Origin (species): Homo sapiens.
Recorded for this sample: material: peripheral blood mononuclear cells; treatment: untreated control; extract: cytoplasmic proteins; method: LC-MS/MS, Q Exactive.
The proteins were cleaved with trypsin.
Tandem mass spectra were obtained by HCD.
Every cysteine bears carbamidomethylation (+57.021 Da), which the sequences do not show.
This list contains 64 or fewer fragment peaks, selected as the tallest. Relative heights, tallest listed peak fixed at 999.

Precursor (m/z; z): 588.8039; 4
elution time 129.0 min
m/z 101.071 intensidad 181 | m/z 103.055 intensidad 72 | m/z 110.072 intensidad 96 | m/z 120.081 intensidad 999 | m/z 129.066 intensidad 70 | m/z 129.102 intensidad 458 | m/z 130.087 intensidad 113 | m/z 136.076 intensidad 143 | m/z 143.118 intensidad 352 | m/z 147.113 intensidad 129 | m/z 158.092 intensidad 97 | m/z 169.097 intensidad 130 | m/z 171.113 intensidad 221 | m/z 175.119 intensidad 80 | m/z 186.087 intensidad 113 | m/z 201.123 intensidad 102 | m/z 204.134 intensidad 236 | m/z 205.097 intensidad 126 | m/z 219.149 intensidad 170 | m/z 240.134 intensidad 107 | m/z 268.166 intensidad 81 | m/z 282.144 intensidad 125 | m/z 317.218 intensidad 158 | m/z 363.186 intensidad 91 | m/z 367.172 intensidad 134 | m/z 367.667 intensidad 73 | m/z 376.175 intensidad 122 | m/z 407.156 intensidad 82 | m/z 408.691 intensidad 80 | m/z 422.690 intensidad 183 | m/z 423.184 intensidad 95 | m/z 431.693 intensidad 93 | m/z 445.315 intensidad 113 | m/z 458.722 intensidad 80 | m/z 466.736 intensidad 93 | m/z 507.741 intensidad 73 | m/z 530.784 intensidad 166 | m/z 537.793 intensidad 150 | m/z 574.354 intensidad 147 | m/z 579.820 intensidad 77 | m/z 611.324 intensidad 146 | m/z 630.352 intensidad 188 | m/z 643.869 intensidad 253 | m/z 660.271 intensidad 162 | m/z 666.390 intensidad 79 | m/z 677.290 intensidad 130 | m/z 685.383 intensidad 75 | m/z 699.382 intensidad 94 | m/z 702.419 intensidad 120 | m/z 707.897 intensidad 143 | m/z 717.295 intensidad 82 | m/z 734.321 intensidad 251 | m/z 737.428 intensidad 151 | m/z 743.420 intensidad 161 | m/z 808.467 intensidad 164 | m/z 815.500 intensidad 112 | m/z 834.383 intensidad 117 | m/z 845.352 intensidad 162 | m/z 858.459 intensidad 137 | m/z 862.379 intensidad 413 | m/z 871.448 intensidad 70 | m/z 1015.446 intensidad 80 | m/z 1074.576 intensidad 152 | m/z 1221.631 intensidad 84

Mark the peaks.
147.113 is y1 +K | 204.134 is y2 +G | 317.218 is y3 +L | 445.315 is y4 +K | 574.354 is y5 +E | 702.419 is y6 +Q | 815.500 is y7 +L | 1074.576 is y10 +GSD | 537.793 is y10²⁺ | 611.324 is y11²⁺ +F | 734.321 is b6 | 367.667 is b6²⁺ | 862.379 is b7 +Q | 431.693 is b7²⁺ | 129.102 is y1-H2O | 130.087 is y1-NH3 | 685.383 is y6-NH3 | 660.271 is b5-NH3 | 717.295 is b6-NH3 | 845.352 is b7-NH3 | 422.690 is b7-H2O²⁺ | 423.184 is b7-NH3²⁺ | 507.741 is b9-H2O²⁺ | 101.071 is a1 | 834.383 is a7 | 143.118 is int VA-CO | 158.092 is int GQ-CO | 171.113 is int VA | 186.087 is int GQ | 205.097 is int FG | 407.156 is int FGSD | 120.081 is Imm-F | 136.076 is Imm-Y

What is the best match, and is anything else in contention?
1) QNRYDGQVAVFGSDLQEKLGK (99%)

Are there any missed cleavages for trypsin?
2, C-terminal to R3 and K18.